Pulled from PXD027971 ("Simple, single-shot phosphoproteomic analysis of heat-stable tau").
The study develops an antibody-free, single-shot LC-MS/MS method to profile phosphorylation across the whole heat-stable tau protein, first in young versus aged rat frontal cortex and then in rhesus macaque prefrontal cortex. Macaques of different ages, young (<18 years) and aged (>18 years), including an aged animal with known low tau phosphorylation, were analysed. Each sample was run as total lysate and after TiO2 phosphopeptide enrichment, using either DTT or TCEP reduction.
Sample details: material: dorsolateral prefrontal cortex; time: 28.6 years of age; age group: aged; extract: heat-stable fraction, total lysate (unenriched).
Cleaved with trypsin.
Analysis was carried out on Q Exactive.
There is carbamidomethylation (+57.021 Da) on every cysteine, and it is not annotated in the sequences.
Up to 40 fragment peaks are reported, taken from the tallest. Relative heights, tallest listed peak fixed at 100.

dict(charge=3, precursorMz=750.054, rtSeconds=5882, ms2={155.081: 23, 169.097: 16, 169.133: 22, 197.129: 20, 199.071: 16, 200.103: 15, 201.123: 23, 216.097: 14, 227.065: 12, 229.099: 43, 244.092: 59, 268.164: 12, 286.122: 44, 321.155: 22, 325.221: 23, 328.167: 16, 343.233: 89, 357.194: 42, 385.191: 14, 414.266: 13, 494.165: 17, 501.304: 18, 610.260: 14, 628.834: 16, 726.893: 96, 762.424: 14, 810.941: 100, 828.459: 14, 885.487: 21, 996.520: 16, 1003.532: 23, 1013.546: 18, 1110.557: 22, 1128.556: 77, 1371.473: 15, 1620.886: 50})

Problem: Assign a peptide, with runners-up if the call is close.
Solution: DQGPMVPAPVKDQGPMVSAPVK
Assignment confidence: near certain, 99%

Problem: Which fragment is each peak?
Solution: {"343.23": "y3", "414.27": "y4", "501.30": "y5", "828.46": "y8", "885.49": "y9", "1013.55": "y10", "1128.56": "y11", "628.83": "y12++", "726.89": "y14++", "762.42": "y15++", "1620.89": "y16", "810.94": "y16++", "244.09": "b2", "325.22": "y3-H2O", "996.52": "y10-NH3", "1110.56": "y11-H2O", "227.07": "b2-NH3", "610.26": "b6-H2O", "216.10": "a2", "155.08": "GP internal", "169.10": "PA internal", "169.13": "VP-CO internal", "197.13": "VP internal", "229.10": "PM internal", "268.16": "VPA internal", "286.12": "GPM internal", "328.17": "PMV internal", "385.19": "GPMV internal"}

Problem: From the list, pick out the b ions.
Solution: b2.